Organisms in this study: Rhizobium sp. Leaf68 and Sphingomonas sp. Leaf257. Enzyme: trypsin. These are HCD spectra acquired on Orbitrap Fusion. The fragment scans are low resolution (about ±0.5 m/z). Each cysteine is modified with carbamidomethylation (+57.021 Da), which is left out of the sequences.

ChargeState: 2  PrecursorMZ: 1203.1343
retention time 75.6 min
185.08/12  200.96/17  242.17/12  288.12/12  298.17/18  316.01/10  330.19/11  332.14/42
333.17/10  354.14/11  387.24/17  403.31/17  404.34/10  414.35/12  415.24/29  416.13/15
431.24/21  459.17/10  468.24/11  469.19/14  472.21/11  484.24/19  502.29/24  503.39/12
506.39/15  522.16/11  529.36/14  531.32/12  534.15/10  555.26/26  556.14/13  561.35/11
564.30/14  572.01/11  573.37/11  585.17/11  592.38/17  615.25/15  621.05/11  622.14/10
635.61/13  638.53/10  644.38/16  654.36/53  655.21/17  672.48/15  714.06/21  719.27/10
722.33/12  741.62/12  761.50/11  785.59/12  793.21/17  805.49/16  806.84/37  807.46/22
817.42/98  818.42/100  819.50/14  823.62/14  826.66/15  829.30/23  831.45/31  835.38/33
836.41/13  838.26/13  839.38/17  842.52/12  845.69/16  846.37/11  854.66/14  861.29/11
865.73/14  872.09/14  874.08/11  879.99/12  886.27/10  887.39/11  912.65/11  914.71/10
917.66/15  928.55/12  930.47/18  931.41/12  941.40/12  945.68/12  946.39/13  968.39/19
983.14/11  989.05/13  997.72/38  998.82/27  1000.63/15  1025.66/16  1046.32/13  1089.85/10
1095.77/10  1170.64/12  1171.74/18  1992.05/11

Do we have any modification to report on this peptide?
Nope.

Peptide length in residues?
A total of 24 residues.

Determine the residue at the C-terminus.
It is lysine (K).

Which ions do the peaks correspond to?
185.08 = b2; 288.12 = a3; 298.17 = b3-H2O; 316.01 = b3; 332.14 = y3; 387.24 = a4; 415.24 = b4; 431.24 = y4; 472.21 = b5; 484.24 = y5-H2O; 502.29 = y5; 555.26 = b6-H2O or y6-H2O; 573.37 = y6; 644.38 = a7; 654.36 = b7-H2O; 655.21 = b7-H2O iso1; 807.46 = a8; 817.42 = y8; 835.38 = b8; 836.41 = b8 iso1; 928.55 = y9-NH3; 930.47 = b9-H2O; 931.41 = b9-H2O iso1; 1170.64 = y12

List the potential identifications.
SPMVGTVYLSAEPGAKPFAAVGQK, probability 99%

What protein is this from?
Biotin carboxyl carrier protein of acetyl-CoA carboxylase (accB, A0ABU5LSM7, Sphingomonas sanguinis), residues 92 to 115.

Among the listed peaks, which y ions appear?
y3, y4, y5, y6, y8 and y12.

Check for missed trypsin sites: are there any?
The peptide contains none.